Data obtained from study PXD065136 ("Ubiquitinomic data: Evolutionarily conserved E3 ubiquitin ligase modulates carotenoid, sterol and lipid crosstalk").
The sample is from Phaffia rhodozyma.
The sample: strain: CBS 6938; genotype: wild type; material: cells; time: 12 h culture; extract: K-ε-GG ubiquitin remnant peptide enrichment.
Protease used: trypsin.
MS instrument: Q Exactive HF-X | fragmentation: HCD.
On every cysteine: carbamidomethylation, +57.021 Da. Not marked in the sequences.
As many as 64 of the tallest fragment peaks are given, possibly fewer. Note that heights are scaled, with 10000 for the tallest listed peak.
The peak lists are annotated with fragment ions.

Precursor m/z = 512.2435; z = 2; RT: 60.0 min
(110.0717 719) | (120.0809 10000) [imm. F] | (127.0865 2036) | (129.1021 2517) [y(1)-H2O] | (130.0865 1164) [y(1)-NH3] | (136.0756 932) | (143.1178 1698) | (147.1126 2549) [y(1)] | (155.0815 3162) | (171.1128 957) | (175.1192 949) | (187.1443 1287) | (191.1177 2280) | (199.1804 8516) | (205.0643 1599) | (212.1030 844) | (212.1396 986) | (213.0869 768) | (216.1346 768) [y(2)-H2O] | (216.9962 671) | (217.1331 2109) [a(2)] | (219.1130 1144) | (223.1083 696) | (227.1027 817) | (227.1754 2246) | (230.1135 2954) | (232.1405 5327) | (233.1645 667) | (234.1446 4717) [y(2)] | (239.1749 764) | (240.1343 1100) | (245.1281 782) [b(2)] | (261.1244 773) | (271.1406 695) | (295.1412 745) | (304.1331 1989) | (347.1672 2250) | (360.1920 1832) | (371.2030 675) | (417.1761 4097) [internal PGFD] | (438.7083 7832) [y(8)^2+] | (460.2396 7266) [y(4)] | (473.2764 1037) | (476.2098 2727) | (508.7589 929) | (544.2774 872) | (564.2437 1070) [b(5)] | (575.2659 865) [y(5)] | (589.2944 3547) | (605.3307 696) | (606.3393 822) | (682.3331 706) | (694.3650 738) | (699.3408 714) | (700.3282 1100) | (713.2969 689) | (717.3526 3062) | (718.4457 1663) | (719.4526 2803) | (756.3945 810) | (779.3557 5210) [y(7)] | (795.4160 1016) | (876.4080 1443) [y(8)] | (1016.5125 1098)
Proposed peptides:
* FPGFDPESK, 0.99
Formula: C48H66N10O15 | Calculated mass: 1022.4709 Da | Error: +1.5 ppm | Matched intensity: 40% | Backbone bonds with an ion: 6 of 8 | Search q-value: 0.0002 | Protein match: 60s ribosomal protein l5 (A0A0F7SHW7) | Species: Phaffia rhodozyma | Measured neutral mass: 1022.472 Da | Residues whose order the peaks leave open: G3-F4, P6-E7